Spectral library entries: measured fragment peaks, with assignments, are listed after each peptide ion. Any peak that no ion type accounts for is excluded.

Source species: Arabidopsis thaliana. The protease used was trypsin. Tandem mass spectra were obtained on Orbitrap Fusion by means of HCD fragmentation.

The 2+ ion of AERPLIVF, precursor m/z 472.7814
86.096 0.573 <L/I immonium>
120.080 0.625 <F immonium>
166.086 0.703 <y1>
265.154 0.146 <y2>
357.188 0.112 <b3>
539.326 0.091 <a5>
567.323 0.410 <b5>
652.412 0.679 <a6>
680.406 1.000 <b6>
751.480 0.361 <a7>
779.473 0.336 <b7>
Assignment confidence: 95%

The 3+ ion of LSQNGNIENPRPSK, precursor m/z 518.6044
101.071 0.225 <Q immonium>
102.055 0.100 <E immonium>
172.072 0.183 <internal-NG>
173.128 0.667 <a2>
198.087 0.136 <internal-SQ-18>
201.123 0.504 <b2>
216.098 0.235 <internal-SQ>
292.680 0.194 <y5^2+>
331.198 0.235 <y3>
349.702 0.122 <y6^2+>
405.218 0.197 <y7-18^2+>
414.221 0.096 <y7^2+>
470.766 0.147 <y8^2+>
527.789 0.123 <y9^2+>
556.298 0.319 <y10^2+>
567.326 0.096 <y5-17>
584.352 1.000 <y5>
604.805 0.199 <y11-17^2+>
613.320 0.596 <y11^2+>
668.344 0.374 <y12-18^2+>
668.837 0.499 <y12-17^2+>
677.346 0.156 <y12^2+>
698.396 0.854 <y6>
711.856 0.089 <y13-18^2+>
712.352 0.182 <y13-17^2+>
720.865 0.679 <y13^2+>
809.428 0.144 <y7-18>
810.418 0.109 <y7-17>
827.440 0.893 <y7>
940.528 0.299 <y8>
1054.563 0.116 <y9>
1111.588 0.249 <y10>
Assignment confidence: 99%

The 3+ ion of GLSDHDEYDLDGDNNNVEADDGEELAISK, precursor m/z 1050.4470
110.071 0.110 <H immonium>
129.102 0.158 <y1-18>
143.119 0.134 <a2>
187.073 0.169 <internal-AD>
201.122 0.222 <y4-17^2+>
229.093 0.309 <internal-NN>
234.144 0.700 <y2>
347.229 0.290 <y3>
418.267 0.724 <y4>
431.138 0.200 <internal-EADD>
482.234 0.219 <a5>
510.225 0.230 <b5>
531.346 0.271 <y5>
625.261 0.433 <b6>
754.301 0.393 <b7>
830.822 0.192 <b15^2+>
961.476 0.290 <y9>
1032.390 1.000 <b9>
1076.514 0.253 <y10>
1145.473 0.348 <b10>
1147.552 0.533 <y11>
1258.583 0.271 <y12-18>
1259.565 0.252 <y12-17>
1260.505 0.489 <b11>
1276.583 0.822 <y12>
Assignment confidence: 99%